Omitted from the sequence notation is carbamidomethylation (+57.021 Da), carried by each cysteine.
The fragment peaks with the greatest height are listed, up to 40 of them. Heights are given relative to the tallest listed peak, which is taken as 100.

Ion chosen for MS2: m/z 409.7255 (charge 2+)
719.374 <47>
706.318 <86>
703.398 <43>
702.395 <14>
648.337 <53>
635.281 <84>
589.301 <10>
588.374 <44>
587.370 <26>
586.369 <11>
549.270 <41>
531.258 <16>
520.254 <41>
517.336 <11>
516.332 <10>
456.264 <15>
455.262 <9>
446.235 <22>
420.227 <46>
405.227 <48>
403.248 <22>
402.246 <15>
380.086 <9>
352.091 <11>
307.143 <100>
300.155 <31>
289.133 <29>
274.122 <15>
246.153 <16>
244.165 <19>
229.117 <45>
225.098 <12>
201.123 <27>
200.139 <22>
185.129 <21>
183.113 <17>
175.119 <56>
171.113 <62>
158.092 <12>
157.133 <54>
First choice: VAVEICK
Confidence: 99%
Modifications: only the fixed ones | Elemental formula: C35H63N9O11S | Calculated mass: 817.4368 Da | Precursor error: -0.4 ppm | Matched intensity: 31% | Protein's organism: Ruegeria pomeroyi
Labelled peaks: 171.113 (b2), 289.133 (y2-18), 307.143 (y2), 420.227 (y3), 531.258 (y4-18), 549.270 (y4), 648.337 (y5), 719.374 (y6)
Likely co-fragmented peptide: LADDVMR, charge 2, m/z 410.21; its peaks: 175.119 (y1), 185.129 (b2), 300.155 (b3), 405.227 (y3), 520.254 (y4), 635.281 (y5), 706.318 (y6)

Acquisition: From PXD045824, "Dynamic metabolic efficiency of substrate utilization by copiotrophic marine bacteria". The study covers Alteromonas macleodii and Ruegeria pomeroyi DSS-3. Protein extracts, tryptic digest; trap and C18 Reprosil-Gold nanoLC column, 190 min formic acid/acetonitrile gradient; Orbitrap Fusion, orbitrap MS1 at 240000 resolution, data-dependent ion-trap MS/MS, label-free. Recorded for this sample: strain: DSS-3; material: cells; medium: acetate. Cleaved with trypsin. Instrument | Orbitrap Fusion.